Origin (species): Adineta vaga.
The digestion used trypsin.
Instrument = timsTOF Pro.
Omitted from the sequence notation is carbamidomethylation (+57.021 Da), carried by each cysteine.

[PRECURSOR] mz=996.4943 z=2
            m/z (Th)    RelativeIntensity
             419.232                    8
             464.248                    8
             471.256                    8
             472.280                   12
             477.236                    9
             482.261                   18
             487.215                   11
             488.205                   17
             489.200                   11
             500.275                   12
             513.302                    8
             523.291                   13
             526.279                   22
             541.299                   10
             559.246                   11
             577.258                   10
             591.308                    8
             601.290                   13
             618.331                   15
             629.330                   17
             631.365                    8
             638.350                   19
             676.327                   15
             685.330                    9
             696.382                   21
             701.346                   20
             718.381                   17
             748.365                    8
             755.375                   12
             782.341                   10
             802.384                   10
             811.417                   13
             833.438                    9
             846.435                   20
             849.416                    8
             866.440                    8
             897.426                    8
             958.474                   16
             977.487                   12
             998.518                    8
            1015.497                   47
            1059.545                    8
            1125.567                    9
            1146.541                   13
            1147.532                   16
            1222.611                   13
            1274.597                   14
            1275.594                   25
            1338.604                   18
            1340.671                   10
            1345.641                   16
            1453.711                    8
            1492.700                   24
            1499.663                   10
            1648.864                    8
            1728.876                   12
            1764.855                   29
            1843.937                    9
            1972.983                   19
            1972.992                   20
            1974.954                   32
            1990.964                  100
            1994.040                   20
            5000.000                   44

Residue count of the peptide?
18 amino acid residues.

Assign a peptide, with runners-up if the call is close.
EVASLFAQMGFDGLFFGR
Certainty: 99%

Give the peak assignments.
1015.497 is y9 | 1492.700 is y13 | 526.279 is y4 | 696.382 is y6 | 846.435 is b8 | 482.261 is b5-H2O | 718.381 is b7 | 629.330 is b6-H2O | 1345.641 is y12 | 958.474 is y8 | 1274.597 is y11 | 1146.541 is y10 | 811.417 is y7 | 977.487 is b9 | 472.280 is a5 | 500.275 is b5 | 419.232 is int ASLF

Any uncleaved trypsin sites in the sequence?
No missed cleavages.

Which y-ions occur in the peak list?
y4, y6, y7, y8, y9, y10, y11, y12 and y13.

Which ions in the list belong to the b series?
b5, b7, b8 and b9.